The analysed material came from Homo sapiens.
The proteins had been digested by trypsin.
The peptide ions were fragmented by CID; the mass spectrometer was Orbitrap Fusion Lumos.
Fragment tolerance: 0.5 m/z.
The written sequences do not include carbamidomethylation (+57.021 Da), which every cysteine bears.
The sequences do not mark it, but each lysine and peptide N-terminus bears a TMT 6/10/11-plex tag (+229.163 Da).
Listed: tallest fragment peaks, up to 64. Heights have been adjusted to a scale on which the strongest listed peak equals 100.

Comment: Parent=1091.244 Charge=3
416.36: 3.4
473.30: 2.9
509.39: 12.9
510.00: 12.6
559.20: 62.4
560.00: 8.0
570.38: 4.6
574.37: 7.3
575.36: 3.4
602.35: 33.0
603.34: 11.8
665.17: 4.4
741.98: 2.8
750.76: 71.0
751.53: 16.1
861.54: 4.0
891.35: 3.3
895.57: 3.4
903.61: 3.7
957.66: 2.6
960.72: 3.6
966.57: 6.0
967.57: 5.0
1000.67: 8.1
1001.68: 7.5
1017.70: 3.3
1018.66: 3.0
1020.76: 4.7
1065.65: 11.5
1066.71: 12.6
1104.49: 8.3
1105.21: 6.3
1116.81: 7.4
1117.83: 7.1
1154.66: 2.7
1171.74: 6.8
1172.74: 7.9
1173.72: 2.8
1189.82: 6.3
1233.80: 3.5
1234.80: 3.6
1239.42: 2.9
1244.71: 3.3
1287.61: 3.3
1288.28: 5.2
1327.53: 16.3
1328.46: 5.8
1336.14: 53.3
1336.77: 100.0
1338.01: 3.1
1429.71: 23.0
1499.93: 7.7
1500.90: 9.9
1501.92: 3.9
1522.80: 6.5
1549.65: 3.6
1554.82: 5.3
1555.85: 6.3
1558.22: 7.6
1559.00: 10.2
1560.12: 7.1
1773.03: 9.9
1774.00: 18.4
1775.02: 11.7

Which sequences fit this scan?
WGEPPVAVPAPQQADGNPDVPPPRPLQGR
Certainty: confident

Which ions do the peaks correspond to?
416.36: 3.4 b1
473.30: 2.9 unassigned
509.39: 12.9 y9(2+)
510.00: 12.6 unassigned
559.20: 62.4 y10(2+)
560.00: 8.0 unassigned
570.38: 4.6 y5
574.37: 7.3 a3
575.36: 3.4 unassigned
602.35: 33.0 b3
603.34: 11.8 b3 M+1
665.17: 4.4 y12(2+)
741.98: 2.8 unassigned
750.76: 71.0 y14(2+)
751.53: 16.1 unassigned
861.54: 4.0 unassigned
891.35: 3.3 unassigned
895.57: 3.4 b6
903.61: 3.7 y8-NH3
957.66: 2.6 unassigned
960.72: 3.6 unassigned
966.57: 6.0 b7
967.57: 5.0 unassigned
1000.67: 8.1 y9-NH3
1001.68: 7.5 unassigned
1017.70: 3.3 y9
1018.66: 3.0 unassigned
1020.76: 4.7 unassigned
1065.65: 11.5 b8
1066.71: 12.6 unassigned
1104.49: 8.3 y21(2+)
1105.21: 6.3 unassigned
1116.81: 7.4 y10
1117.83: 7.1 unassigned
1154.66: 2.7 unassigned
1171.74: 6.8 unassigned
1172.74: 7.9 unassigned
1173.72: 2.8 unassigned
1189.82: 6.3 unassigned
1233.80: 3.5 b10
1234.80: 3.6 unassigned
1239.42: 2.9 unassigned
1244.71: 3.3 unassigned
1287.61: 3.3 unassigned
1288.28: 5.2 unassigned
1327.53: 16.3 unassigned
1328.46: 5.8 unassigned
1336.14: 53.3 y26(2+)
1336.77: 100.0 unassigned
1338.01: 3.1 unassigned
1429.71: 23.0 unassigned
1499.93: 7.7 y14
1500.90: 9.9 unassigned
1501.92: 3.9 unassigned
1522.80: 6.5 unassigned
1549.65: 3.6 b28(2+)
1554.82: 5.3 unassigned
1555.85: 6.3 unassigned
1558.22: 7.6 unassigned
1559.00: 10.2 a13
1560.12: 7.1 unassigned
1773.03: 9.9 b15
1774.00: 18.4 unassigned
1775.02: 11.7 unassigned